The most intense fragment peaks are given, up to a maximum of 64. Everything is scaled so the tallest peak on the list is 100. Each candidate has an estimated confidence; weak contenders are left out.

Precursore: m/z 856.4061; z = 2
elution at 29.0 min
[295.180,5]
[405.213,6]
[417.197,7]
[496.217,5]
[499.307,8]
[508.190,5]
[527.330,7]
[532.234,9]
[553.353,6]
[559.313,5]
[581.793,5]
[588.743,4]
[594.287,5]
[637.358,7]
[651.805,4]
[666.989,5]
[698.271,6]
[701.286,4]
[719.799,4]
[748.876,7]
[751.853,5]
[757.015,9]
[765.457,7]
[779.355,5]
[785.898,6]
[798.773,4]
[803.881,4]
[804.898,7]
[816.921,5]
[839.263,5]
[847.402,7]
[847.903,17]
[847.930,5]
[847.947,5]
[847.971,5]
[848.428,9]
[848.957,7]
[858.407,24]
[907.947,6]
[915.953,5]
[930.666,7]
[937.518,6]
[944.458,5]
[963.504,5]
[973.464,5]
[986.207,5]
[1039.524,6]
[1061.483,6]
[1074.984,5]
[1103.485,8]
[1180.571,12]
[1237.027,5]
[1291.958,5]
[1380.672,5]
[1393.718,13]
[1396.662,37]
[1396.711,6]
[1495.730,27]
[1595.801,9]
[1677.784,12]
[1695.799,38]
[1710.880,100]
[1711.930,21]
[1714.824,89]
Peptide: N(deam)TVTDEDGNKTIEFK
ID confidence: 0.90
Close rivals: none close
PTMs: deamidation on N1 | Formula: C72H114N18O30 | Mass error: +1.6 ppm | Matched intensity: 21% | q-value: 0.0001 | Observed mass: 1710.798 Da | Order taken from the database: N1-T2, E6-N9, I12-K15
Fragment assignments: y12 = 1396.66; y13 = 1495.73; parent-NH3^2 = 847.90; y10 = 1180.57; b5 = 532.23; b4 = 417.20; parent-H2O^2 = 847.40; y5 = 637.36; y6 = 765.46; y3-H2O = 405.21; y10-H2O^2 = 581.79; b11^2 = 588.74

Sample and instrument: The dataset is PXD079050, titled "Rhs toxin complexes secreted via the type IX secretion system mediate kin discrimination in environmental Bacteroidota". Sample source (organism): Chryseobacterium nematophagum. Experimental condition: material: culture supernatant (secreted proteins); genotype: wild type; time: overnight culture; extract: TCA precipitation. Cleaved with trypsin. Data acquired on timsTOF HT.